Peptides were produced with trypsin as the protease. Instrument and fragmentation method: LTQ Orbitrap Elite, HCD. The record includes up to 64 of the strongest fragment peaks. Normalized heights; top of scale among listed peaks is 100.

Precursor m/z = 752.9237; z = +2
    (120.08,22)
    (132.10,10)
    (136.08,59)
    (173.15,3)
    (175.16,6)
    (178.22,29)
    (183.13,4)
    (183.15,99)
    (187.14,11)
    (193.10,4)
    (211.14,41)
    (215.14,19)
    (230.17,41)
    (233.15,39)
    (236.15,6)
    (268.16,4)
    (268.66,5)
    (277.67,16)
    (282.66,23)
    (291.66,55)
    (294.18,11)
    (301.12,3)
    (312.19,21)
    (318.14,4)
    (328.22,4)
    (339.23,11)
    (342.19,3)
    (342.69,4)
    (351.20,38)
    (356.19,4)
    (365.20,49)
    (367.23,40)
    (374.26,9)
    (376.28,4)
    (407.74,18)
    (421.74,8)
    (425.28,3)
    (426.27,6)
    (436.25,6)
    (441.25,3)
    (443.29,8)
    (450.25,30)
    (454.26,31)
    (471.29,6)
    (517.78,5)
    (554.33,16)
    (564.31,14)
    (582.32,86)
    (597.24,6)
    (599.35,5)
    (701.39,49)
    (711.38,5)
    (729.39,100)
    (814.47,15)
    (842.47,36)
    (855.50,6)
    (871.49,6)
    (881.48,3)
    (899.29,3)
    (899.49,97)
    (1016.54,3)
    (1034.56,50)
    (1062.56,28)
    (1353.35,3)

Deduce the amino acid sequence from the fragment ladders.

The neutral mass calculated from the precursor m/z 752.9237 and charge 2+ is 1503.833 Da.

From a start of water plus a proton (19.018), the y ions read from the C-terminal end:
y1 132.10: +113.08 = L/I
y2 233.15: +101.05 = T
y4 443.29: +210.14 = possibly L/I + P
MH+ exceeds the last y ion by 1061.55, corresponding to an open gap

b series (read from the N-terminus; start 1.007, a proton):
b1 367.23: +366.22 = H with the terminal +229.16
b2 454.26: +87.03 = S
b3 582.32: +128.06 = Q
b4 729.39: +147.07 = F
b5 842.47: +113.08 = L/I
b6 899.49: +57.02 = G
b7 1062.56: +163.07 = Y

Together the steps give (tmt)-HSQFLGY(210.14 Da)TL, with each open stretch written as its mass. Mass does not tell L from I, so L stands for either.

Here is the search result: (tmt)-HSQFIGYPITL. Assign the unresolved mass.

- PI: calculated 210.137, observed 210.14
The whole peptide comes to 1503.829 Da, against 1503.833 measured.

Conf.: 0.99
Fragment matches: 120.08: immonium F | 132.10: y1+ | 136.08: immonium Y | 183.15: PI-CO internal | 211.14: PI internal | 215.14: y2-H2O+ | 230.17: whole tag | 233.15: y2+ | 294.18: PIT-H2O internal | 312.19: PIT internal | 318.14: GYP internal | 328.22: y3-H2O+ | 339.23: a1+ | 367.23: b1+ | 421.74: b5++ | 425.28: y4-H2O+ | 426.27: a2+ | 436.25: b2-H2O+ | 441.25: b6-H2O++ | 443.29: y4+ | 450.25: b6++ | 454.26: b2+ | 554.33: a3+ | 564.31: b3-H2O+ | 582.32: b3+ | 701.39: a4+ | 711.38: b4-H2O+ | 729.39: b4+ | 814.47: a5+ | 842.47: b5+ | 871.49: a6+ | 881.48: b6-H2O+ | 899.49: b6+ | 1034.56: y9-NH3+ | 1062.56: b7+